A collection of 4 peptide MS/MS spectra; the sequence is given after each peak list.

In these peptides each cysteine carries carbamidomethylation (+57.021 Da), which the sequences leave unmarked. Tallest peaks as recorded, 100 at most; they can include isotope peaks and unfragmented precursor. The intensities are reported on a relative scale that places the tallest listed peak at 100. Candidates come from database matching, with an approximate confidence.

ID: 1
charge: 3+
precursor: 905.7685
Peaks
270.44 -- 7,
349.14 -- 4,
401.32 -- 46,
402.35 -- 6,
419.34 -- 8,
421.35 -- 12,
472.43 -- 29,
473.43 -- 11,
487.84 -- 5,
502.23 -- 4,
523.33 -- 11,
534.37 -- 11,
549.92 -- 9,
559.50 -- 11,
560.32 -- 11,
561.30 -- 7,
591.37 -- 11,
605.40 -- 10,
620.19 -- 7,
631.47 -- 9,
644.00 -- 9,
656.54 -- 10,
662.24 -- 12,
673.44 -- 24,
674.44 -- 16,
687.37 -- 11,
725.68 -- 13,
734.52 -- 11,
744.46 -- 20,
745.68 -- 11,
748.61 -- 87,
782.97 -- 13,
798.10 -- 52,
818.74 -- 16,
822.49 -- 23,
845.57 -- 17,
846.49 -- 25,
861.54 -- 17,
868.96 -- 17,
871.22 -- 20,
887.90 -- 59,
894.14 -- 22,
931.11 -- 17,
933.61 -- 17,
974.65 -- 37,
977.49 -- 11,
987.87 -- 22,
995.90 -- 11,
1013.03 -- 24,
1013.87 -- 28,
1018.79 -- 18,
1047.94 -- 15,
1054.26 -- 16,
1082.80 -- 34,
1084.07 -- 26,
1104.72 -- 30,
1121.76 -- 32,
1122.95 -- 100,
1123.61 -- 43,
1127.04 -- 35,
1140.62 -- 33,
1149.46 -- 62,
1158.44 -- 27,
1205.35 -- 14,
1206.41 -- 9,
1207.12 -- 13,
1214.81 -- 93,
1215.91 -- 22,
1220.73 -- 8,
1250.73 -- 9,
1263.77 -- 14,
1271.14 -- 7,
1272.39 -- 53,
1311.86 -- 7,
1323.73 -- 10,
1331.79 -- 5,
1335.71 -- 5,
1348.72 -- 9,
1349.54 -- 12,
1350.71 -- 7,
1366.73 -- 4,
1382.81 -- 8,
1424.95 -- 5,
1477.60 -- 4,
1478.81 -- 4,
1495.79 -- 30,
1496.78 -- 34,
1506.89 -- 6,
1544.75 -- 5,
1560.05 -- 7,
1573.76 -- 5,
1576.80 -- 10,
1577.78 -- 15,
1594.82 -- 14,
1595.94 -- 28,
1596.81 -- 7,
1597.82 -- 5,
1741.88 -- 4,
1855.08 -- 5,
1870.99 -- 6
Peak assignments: b22(2+) 1122.95 | b24(2+) 1214.81 | b15(2+) 748.61 | y22(2+) 1149.46 | b16(2+) 798.10 | y3 401.32 | y9 974.65 | b15 isotope 1496.78 | y21-H2O(2+) 1082.80 | y10 1121.76 | b15 1495.79 | y4 472.43 | b23(2+) 1158.44 | y6 673.44 | b20-H2O(2+) 1013.03 | y7 744.46 | y19-H2O(2+) 1018.79 | y8 845.57 | b10 933.61 | b16 1594.82 | b7 662.24 | b19-H2O(2+) 977.49 | y5 559.50 | y4 isotope 473.43 | b5 534.37 | y6-NH3 656.54 | b16-H2O 1576.80 | b6 605.40 | b14 1348.72 | b4 419.34 | y11 1220.73 | b25(2+) 1271.14 | y3 isotope 402.35 | b18 1870.99 | y9(2+) 487.84 | b15-NH3 1478.81 | b15-H2O 1477.60 | b17 1741.88
Likeliest peptide: FSLADAGDGVDDANFVFETANSAILR
How sure: 0.99
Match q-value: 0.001 | Residues the ladder does not order: F1-A4, D8-V10, D11-N14

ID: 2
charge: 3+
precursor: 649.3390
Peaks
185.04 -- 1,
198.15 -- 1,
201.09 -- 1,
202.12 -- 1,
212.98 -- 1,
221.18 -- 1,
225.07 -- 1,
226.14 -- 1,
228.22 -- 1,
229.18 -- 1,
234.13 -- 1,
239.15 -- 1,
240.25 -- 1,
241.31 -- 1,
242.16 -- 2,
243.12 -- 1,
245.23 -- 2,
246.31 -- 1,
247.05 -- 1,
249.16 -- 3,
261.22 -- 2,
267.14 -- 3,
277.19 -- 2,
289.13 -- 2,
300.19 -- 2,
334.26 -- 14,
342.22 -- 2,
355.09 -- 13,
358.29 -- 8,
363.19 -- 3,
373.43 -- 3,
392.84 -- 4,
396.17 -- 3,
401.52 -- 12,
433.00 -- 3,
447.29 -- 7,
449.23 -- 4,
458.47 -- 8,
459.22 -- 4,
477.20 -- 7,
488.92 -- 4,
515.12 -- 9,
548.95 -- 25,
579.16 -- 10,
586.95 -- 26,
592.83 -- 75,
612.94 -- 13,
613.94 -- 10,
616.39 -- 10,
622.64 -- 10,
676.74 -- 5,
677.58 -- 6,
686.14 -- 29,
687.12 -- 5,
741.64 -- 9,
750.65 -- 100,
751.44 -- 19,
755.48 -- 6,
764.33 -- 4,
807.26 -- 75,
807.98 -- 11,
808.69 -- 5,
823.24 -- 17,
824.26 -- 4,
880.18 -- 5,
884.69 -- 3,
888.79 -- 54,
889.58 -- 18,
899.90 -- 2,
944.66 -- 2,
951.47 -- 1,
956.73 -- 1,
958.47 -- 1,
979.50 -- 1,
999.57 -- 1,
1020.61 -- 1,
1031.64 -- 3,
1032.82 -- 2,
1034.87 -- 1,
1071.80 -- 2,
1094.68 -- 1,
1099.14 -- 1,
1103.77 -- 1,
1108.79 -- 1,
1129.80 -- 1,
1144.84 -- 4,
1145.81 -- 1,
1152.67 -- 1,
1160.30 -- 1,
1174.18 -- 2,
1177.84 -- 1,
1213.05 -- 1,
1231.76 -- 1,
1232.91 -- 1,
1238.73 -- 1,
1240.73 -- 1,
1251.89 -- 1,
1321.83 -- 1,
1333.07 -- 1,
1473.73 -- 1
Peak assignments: y14(2+) 750.65 | y16(3+) 592.83 | y15(2+) 807.26 | y16(2+) 888.79 | y13(2+) 686.14 | b3 334.26 | y8(2+) 401.52 | y11(2+) 579.16 | b11(2+) 616.39 | y10(2+) 515.12 | y14-H2O(2+) 741.64 | y9(2+) 458.47 | y7(2+) 358.29 | b4 447.29 | y5 477.20 | y9-H2O(2+) 449.23 | b10 1144.84 | b9 1031.64 | y3 363.19 | b9 isotope 1032.82 | b10 isotope 1145.81
Likeliest peptide: GLYLEDVQLLSHTGGSTR
How sure: 0.99
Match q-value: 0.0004 | Residues the ladder does not order: G1-L2, D6-V7, H12-T13, S16-R18

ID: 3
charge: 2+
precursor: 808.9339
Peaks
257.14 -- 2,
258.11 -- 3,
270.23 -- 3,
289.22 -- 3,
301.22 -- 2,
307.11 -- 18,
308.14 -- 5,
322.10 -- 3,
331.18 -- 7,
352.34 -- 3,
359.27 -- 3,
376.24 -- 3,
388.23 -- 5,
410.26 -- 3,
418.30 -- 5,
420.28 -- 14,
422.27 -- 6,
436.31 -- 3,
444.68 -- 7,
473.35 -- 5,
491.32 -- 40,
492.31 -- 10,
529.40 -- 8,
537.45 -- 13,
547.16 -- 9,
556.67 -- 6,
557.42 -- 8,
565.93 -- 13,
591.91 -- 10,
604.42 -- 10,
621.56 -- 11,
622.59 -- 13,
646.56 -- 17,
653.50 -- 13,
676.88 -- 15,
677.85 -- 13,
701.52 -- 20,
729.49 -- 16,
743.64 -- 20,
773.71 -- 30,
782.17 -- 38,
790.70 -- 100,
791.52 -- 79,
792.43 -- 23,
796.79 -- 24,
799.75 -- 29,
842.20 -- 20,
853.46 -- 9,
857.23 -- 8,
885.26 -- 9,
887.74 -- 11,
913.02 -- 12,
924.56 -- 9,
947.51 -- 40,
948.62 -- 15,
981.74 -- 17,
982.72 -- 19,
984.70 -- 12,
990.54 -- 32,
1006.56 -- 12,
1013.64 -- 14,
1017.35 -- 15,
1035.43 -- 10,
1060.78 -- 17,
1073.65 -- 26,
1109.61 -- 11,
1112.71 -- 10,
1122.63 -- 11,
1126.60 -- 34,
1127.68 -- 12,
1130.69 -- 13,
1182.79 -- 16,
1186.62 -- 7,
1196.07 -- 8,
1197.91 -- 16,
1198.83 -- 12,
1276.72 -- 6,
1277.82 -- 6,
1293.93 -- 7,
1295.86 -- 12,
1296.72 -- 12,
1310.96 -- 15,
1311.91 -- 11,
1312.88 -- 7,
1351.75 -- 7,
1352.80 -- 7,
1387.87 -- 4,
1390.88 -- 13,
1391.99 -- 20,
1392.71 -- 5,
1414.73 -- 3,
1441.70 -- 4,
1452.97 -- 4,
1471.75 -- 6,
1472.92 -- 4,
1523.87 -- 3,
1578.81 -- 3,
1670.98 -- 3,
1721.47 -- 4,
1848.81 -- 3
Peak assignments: y4 491.32 | y8 947.51 | b10 1126.60 | y13-H2O(2+) 743.64 | y2 307.11 | y9 1060.78 | b11 1197.91 | b12 1310.96 | y8 isotope 948.62 | b9 1013.64 | y3 420.28 | b6-NH3 653.50 | y12 1390.88 | b10 isotope 1127.68 | b11 isotope 1198.83 | b10-NH3 1109.61 | b12 isotope 1311.91 | y4 isotope 492.31 | y5 604.42 | b5 557.42 | a5 529.40 | b12-NH3 1293.93 | y11 1276.72 | y4-H2O 473.35 | b13-H2O 1452.97 | y2-H2O 289.22
Likeliest peptide: LINDTLDDLIAICK
How sure: 0.99
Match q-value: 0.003 | Residues the ladder does not order: D4-T5, D7-L9, C13-K14

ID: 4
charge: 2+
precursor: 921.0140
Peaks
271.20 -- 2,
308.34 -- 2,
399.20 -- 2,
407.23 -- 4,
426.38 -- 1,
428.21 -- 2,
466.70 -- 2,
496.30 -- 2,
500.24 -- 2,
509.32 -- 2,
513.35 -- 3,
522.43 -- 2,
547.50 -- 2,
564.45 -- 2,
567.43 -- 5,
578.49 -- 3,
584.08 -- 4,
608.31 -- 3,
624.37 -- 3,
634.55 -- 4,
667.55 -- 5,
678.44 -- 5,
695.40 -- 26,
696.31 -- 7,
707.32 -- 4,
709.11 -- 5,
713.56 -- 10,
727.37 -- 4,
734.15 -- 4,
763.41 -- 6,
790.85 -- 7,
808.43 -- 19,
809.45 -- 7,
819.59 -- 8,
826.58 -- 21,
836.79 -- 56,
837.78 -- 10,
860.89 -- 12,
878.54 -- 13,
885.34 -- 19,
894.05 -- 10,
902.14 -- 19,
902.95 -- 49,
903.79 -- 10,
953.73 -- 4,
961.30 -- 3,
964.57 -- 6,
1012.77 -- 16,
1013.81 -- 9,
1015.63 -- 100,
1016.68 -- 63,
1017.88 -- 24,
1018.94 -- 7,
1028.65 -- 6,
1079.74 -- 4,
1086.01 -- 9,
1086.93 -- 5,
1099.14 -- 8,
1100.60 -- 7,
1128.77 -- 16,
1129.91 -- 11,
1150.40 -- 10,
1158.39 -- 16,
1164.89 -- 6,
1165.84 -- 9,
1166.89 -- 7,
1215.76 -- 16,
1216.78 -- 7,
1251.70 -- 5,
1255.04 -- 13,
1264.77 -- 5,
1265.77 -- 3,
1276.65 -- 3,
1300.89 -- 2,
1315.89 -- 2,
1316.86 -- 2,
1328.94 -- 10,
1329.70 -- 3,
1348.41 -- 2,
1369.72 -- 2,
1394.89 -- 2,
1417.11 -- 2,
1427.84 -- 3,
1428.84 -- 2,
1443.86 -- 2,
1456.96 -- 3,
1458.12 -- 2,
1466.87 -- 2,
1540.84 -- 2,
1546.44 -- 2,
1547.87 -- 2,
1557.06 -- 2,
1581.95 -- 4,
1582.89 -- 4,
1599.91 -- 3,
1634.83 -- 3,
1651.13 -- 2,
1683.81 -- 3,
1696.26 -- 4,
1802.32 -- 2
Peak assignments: y10 1015.63 | y10 isotope 1016.68 | b8-H2O 695.40 | b9 826.58 | b9-H2O 808.43 | y11 1128.77 | y12 1215.76 | y11 isotope 1129.91 | b8 713.56 | y13 1328.94 | y8 819.59 | y12 isotope 1216.78 | b8-H2O isotope 696.31 | b9-H2O isotope 809.45 | b14 1264.77 | y6 634.55 | y3 407.23 | b17 1581.95 | b12 1079.74 | b17 isotope 1582.89 | b14 isotope 1265.77 | y15 1456.96 | b6 513.35 | y15 isotope 1458.12 | b6-NH3 496.30
Likeliest peptide: GEVVGALSLPVGQGAVM(ox)LK
How sure: 0.99
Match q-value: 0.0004 | Residues the ladder does not order: G1-V4, G5-A6, P10-V11, A15-V16, L18-K19

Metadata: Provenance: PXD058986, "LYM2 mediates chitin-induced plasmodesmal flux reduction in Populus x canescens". Sample: Populus tremula x Populus alba. Proteins were subjected to digestion with trypsin. MS used: LTQ Orbitrap Velos. Low-resolution MS/MS; allow 0.5 m/z on fragment masses.